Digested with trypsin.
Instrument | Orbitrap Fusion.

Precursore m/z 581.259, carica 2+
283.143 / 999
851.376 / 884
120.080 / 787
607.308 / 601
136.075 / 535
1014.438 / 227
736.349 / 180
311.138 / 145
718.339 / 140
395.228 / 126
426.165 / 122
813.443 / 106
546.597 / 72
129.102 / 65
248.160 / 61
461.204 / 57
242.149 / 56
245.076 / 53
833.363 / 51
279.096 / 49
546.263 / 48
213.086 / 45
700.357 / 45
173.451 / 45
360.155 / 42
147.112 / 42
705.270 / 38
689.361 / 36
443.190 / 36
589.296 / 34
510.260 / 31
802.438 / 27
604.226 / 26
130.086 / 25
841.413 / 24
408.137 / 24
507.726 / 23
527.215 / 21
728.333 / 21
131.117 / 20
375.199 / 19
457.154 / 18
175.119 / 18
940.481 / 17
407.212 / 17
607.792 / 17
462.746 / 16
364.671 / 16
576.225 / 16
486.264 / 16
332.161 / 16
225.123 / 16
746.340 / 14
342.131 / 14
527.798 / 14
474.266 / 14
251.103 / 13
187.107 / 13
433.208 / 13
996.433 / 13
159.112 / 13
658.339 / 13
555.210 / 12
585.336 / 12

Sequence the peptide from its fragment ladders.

The precursor appears at m/z 581.259 with charge 2+; its neutral mass is 1160.503 Da.

Stepping through the y ions from the C-terminus, beginning from water plus a proton (19.018):
y1 147.112: +128.094 = K
y2 248.160: +101.048 = T
y3 395.228: +147.068 = F
y4 510.260: +115.032 = D
y5 607.308: +97.048 = P
y6 736.349: +129.041 = E
y7 851.376: +115.027 = D
y8 1014.438: +163.062 = Y
The whole peptide (MH+) lies 147.07 above the last y ion, matching F

b fragments, read from the N-terminus, starting with one proton (1.007):
b2 311.138: +310.131 = tentatively F + Y, order unknown
b3 426.165: +115.027 = D
b4 555.210: +129.045 = E

Spectrum assigned to FYDEPDFTK (calc. 1160.503 Da).

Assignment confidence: 99%
Peaks accounted for: 120.080 immonium F | 129.102 y_1-H2O | 130.086 y_1-NH3 | 136.075 immonium Y | 147.112 y_1 | 213.086 int. PD | 245.076 int. DE | 248.160 y_2 | 251.103 int. YD-CO | 279.096 int. YD | 283.143 a_2 | 311.138 b_2 | 342.131 int. DEP | 360.155 int. PDF | 395.228 y_3 | 408.137 int. YDE | 426.165 b_3 | 457.154 int. DEPD | 461.204 int. PDFT | 507.726 y_8^2+ | 510.260 y_4 | 527.215 a_4 | 555.210 b_4 | 589.296 y_5-H2O | 607.308 y_5 | 718.339 y_6-H2O | 736.349 y_6 | 833.363 y_7-H2O | 851.376 y_7 | 996.433 y_8-H2O | 1014.438 y_8